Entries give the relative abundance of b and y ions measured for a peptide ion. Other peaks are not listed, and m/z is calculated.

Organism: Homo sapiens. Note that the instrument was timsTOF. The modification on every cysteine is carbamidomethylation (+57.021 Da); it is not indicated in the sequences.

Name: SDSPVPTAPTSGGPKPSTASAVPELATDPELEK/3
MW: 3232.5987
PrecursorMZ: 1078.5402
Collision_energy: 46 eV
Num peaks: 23
387.151 84 b4
389.239 41 y3
486.219 72 b5
615.335 85 y5
621.317 47 y11^2+
670.851 79 y12^2+
684.320 49 b7
730.362 30 y6
738.870 100 b16^2+
755.357 46 b8
831.409 43 y7
902.447 39 y8
927.970 48 y18^2+
947.463 47 b21^2+
996.997 73 b22^2+
1040.490 58 b11
1144.573 22 y10
1154.532 39 b13
1240.132 30 y25^2+
1241.626 60 y11
1275.650 53 y26^2+
1374.701 54 y28^2+
1411.731 28 y13

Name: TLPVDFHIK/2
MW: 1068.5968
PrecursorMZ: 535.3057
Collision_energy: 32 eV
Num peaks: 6
397.256 63 y3
526.287 62 b5
544.324 41 y4
659.351 100 y5
758.420 47 y6
855.472 58 y7

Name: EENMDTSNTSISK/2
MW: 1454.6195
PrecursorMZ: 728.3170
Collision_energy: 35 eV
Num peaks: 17
234.145 26 y2
259.092 37 b2
347.229 34 y3
373.135 9 b3
434.261 41 y4
504.176 22 b4
535.309 10 y5
619.203 13 b5
649.352 12 y6
720.250 12 b6
736.384 26 y7
837.431 29 y8
921.325 8 b8
952.458 100 y9
1022.373 10 b9
1083.499 11 y10
1197.542 14 y11